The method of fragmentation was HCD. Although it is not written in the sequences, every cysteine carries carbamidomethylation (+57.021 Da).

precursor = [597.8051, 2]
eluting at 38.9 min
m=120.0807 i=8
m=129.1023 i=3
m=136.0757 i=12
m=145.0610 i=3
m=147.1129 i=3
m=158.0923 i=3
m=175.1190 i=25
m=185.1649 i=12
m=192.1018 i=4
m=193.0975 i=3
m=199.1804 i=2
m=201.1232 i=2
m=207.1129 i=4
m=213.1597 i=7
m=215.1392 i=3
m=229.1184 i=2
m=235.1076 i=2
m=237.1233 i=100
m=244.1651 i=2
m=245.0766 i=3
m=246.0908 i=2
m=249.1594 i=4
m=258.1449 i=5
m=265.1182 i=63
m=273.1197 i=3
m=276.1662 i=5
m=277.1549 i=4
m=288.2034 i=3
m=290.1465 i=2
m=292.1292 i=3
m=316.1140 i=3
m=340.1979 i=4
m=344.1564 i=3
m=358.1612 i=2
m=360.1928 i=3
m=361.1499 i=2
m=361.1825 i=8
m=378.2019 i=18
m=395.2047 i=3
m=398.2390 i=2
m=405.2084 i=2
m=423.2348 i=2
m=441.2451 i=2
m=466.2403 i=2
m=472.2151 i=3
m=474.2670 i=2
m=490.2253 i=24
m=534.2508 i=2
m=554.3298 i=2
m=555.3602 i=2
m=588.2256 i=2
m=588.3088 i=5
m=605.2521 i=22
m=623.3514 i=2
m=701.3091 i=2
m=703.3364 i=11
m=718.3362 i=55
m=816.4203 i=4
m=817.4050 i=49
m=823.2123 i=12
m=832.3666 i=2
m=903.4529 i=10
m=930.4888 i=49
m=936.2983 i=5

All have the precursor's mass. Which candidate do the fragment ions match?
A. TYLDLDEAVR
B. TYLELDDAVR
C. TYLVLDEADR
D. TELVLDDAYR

C

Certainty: confident
Fragment ions:
  175.1190 y(1) +R
  290.1465 y(2) +D
  361.1825 y(3) +A
  490.2253 y(4) +E
  605.2521 y(5) +D
  718.3362 y(6) +L
  817.4050 y(7) +V
  930.4888 y(8) +L
  265.1182 b(2) +TY
  378.2019 b(3) +L
  158.0923 y(1)-NH3
  273.1197 y(2)-NH3
  344.1564 y(3)-NH3
  472.2151 y(4)-H2O
  588.2256 y(5)-NH3
  701.3091 y(6)-NH3
  360.1928 b(3)-H2O
  816.4203 b(7)-H2O
  237.1233 a(2)
  185.1649 internal LV-CO
  201.1232 internal LD-CO
  213.1597 internal LV
  229.1184 internal LD
  245.0766 internal DE
  249.1594 internal YL-CO
  277.1549 internal YL
  316.1140 internal DEA
  358.1612 internal LDE
  136.0757 immonium Y